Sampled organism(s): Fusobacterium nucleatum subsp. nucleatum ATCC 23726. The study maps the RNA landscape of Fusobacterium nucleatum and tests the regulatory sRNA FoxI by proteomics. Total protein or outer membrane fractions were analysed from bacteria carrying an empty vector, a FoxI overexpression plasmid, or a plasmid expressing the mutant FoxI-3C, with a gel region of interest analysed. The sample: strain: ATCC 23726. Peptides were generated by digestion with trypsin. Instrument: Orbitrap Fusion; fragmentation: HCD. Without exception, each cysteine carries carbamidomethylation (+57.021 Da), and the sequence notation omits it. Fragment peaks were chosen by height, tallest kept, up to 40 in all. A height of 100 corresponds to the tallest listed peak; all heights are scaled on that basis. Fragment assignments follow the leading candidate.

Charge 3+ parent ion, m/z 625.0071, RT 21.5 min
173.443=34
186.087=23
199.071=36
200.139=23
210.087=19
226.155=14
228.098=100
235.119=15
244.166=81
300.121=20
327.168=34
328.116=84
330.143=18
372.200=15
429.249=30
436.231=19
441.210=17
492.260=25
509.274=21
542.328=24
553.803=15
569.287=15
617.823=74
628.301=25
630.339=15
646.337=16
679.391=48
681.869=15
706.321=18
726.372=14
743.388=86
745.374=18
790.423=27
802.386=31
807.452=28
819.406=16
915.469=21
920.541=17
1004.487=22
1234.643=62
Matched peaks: 509.274 y4, 646.337 y5 +H, 743.388 y6 +P, 372.200 y6^2, 569.287 y10^2, 1234.643 y11 +P, 617.823 y11^2, 681.869 y12^2 +K, 228.098 b2 +(ac)-GQ, 327.168 b3 +V, 790.423 b15^2, 210.087 b2-H2O, 492.260 int PGSIH
Potential peptides:
1. (ac)-GQVLAKPGSIHPHTNFK (85%)
Modifications: acetylation on the N-terminus; Formula: C85H133N25O23; Calculated mass: 1872.0006 Da; Backbone bonds with an ion: 9 of 16; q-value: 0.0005